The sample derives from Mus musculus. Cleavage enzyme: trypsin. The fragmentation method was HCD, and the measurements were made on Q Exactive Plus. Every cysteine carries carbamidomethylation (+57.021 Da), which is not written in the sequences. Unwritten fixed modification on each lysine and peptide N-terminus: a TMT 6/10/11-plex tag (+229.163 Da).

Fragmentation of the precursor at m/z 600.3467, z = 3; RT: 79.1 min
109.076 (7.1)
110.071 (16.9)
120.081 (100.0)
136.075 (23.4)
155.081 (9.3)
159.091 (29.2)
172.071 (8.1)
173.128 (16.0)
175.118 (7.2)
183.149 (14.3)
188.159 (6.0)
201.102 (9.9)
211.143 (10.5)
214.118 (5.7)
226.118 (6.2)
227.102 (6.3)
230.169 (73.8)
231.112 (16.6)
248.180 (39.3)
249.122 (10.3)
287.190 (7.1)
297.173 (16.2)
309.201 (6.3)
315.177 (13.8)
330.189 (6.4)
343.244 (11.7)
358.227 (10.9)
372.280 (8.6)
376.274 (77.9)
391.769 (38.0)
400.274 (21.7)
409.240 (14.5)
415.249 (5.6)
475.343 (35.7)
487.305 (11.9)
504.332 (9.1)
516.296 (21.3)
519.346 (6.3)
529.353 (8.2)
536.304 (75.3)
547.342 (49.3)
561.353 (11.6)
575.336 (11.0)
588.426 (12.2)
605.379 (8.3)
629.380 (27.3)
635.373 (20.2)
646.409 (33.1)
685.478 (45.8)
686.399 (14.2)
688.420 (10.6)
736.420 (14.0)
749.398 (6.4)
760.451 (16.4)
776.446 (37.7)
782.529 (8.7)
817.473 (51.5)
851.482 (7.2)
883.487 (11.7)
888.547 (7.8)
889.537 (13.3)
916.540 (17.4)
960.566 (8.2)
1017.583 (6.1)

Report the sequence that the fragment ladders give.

Charge 3+ and m/z 600.3467 put the neutral mass of the precursor at 1798.018 Da.

y series, reading in from the C-terminus, initial value water plus a proton (19.018):
y1 376.274: +357.256 = K(+229.16)
y2 536.304: +160.030 = C(+57.02)
y3 635.373: +99.069 = V
y4 736.420: +101.047 = T
y5 883.487: +147.067 = F
From the last y ion to the whole peptide (MH+): 915.54 = unidentified residues

b series, read from the N-terminus, starting from a proton (1.007):
b1 287.190: +286.183 = G with the terminal +229.16
b2 400.274: +113.084 = L/I
b3 547.342: +147.068 = F
b4 646.409: +99.067 = V
b5 760.451: +114.042 = N
b6 817.473: +57.022 = G
b7 916.540: +99.067 = V

Peptide matched to the spectrum: GIFVNGVFTVCK, computed mass 1798.022 Da. Caveat: nothing in these steps tells L from I.

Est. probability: 0.99
Assignments: {"120.081": "imm. F", "172.071": "int. NG", "214.118": "int. VN", "230.169": "tag ion", "231.112": "int. FT-H2O", "249.122": "int. FT", "287.190": "b1", "372.280": "a2", "376.274": "y1", "400.274": "b2", "519.346": "a3", "536.304": "y2", "547.342": "b3", "635.373": "y3", "646.409": "b4", "736.420": "y4", "760.451": "b5", "817.473": "b6", "883.487": "y5", "888.547": "a7", "916.540": "b7"}